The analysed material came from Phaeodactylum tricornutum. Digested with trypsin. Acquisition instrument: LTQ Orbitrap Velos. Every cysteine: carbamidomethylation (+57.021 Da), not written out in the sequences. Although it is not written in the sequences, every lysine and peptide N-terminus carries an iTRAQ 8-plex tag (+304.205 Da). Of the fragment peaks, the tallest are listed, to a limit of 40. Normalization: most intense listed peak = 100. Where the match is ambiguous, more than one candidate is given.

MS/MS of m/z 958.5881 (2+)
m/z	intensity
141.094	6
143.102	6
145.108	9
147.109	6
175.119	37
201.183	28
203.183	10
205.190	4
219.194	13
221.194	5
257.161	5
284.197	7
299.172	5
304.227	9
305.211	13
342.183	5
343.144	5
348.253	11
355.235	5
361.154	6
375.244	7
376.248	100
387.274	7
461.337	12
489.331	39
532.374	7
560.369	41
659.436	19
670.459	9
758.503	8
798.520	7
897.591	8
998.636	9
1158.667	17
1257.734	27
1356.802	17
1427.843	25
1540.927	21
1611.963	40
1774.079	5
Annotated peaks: 175.119 = y1, 387.274 = y3, 670.459 = y6, 798.520 = y7, 897.591 = y8, 998.636 = y9, 1158.667 = y10, 1257.734 = y11, 1356.802 = y12, 1427.843 = y13, 1540.927 = y14, 376.248 = b1, 489.331 = b2, 560.369 = b3, 659.436 = b4, 758.503 = b5, 257.161 = y2-NH3, 348.253 = a1, 461.337 = a2, 532.374 = a3, 284.197 = int LAV, 299.172 = int QGL, 343.144 = int VCT-H2O, 361.154 = int VCT, 305.211 = whole tag
Candidate: ALAVVCTVQGLLLVR, secure
Modified residues: only the fixed ones
Chemical formula: C79[13C]7H154N23[15N]O22S
Calculated monoisotopic mass: 1915.1595 Da
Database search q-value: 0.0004
Source protein: Guanine nucleotide-binding protein subunit beta-like protein (PTTT1_LOCUS50579, A0A8J9XCL5)
Position in protein: 491-505